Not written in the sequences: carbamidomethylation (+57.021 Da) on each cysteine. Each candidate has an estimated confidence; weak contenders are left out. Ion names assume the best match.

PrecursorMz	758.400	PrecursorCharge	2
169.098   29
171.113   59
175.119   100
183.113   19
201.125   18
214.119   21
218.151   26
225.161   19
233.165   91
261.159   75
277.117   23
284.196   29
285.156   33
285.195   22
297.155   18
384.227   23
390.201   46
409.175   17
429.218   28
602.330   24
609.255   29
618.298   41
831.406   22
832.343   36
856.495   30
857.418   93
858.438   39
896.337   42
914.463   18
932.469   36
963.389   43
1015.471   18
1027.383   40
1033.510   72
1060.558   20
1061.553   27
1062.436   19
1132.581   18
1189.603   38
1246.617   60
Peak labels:
| m/z | ion |
|---|---|
| 171.11 | b2 |
| 175.12 | y1 |
| 214.12 | int. VGG |
| 285.16 | int. AVGG |
| 384.23 | b5 |
| 429.22 | y8-H2O^2 |
| 602.33 | y6 |
| 857.42 | y8-H2O |
| 914.46 | b10 |
| 932.47 | y9 |
| 1033.51 | y10 |
| 1132.58 | y11 |
| 1189.60 | y12 |
| 1246.62 | y13 |
Top hit: VAVGGVTGW[+15.9949]AGGELAR
Assignment confidence: fair
Alternatives: none close
Measured neutral mass: 1514.785 Da

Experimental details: The sample derives from Cupriavidus metallidurans CH34. Conditions of this sample: medium: Tris-buffered mineral salt medium with sodium gluconate. Protease for the digest: trypsin. Spectra were acquired by HCD fragmentation; the instrument was Orbitrap Exploris 480.